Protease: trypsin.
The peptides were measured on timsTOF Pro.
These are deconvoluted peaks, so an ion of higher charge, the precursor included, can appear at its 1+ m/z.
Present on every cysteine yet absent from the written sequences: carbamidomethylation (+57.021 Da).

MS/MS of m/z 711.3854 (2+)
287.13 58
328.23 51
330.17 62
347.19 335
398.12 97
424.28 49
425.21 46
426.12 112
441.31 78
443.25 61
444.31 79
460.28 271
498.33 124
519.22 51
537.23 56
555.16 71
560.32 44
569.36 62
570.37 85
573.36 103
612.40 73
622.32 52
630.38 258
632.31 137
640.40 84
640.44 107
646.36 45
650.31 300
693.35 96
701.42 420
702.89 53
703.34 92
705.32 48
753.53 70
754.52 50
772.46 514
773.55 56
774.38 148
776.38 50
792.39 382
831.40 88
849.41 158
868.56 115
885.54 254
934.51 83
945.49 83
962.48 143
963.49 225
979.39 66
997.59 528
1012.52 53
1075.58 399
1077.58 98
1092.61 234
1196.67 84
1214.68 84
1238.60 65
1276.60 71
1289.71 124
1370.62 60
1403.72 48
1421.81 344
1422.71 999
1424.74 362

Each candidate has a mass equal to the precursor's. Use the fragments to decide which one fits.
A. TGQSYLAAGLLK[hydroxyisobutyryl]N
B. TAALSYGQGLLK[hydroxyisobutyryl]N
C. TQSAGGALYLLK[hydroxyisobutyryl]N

Choice A, TGQSYLAAGLLK[hydroxyisobutyryl]N. Ion matches (b and y): 15 for A, 9 for B and 7 for C.

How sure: highly likely, 90%
Annotated peaks: [(287.13, "b3"), (330.17, "y2-NH3"), (347.19, "y2"), (441.31, "int. LLK[hydroxyisobutyryl]"), (443.25, "y3-NH3"), (460.28, "y3"), (498.33, "int. GLLK[hydroxyisobutyryl]"), (519.22, "b5-H2O"), (537.23, "b5"), (573.36, "y4"), (622.32, "a6"), (630.38, "y5"), (632.31, "b6-H2O"), (650.31, "b6"), (701.42, "y6"), (703.34, "b7-H2O"), (772.46, "y7"), (774.38, "b8-H2O"), (792.39, "b8"), (831.40, "b9-H2O"), (849.41, "b9"), (885.54, "y8"), (962.48, "b10"), (1075.58, "b11"), (1289.71, "b12")]